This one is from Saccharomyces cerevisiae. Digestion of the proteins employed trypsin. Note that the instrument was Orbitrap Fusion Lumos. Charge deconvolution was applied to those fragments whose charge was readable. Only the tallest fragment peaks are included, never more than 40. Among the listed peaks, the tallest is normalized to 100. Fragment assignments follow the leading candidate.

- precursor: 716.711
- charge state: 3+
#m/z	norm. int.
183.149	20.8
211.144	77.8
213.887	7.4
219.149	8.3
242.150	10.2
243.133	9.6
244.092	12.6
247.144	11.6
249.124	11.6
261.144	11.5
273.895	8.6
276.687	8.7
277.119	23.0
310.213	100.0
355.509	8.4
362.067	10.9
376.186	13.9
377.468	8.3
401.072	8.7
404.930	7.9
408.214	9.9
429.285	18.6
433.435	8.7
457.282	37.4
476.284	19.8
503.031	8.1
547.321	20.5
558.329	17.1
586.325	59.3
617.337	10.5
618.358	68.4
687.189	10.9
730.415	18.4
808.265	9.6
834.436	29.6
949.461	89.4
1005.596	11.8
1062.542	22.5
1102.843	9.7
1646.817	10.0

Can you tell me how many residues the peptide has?
19 amino acid residues.

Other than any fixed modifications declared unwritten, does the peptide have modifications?
The answer is no.

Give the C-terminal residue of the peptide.
Arginine [R].

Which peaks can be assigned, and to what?
249.124	a2+
277.119	b2+
476.284	y4+
547.321	y5+
618.358	y6+
730.415	b6+
834.436	y8+
949.461	y9+
1062.542	y10+

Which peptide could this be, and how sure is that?
* EFLQVLIDQLDSEAASITR (99%)

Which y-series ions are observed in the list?
y4, y5, y6, y8, y9 and y10.

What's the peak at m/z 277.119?
The peak at m/z 277.119 comes from b2+, that is, the first 2 residues (EF), charge 1+.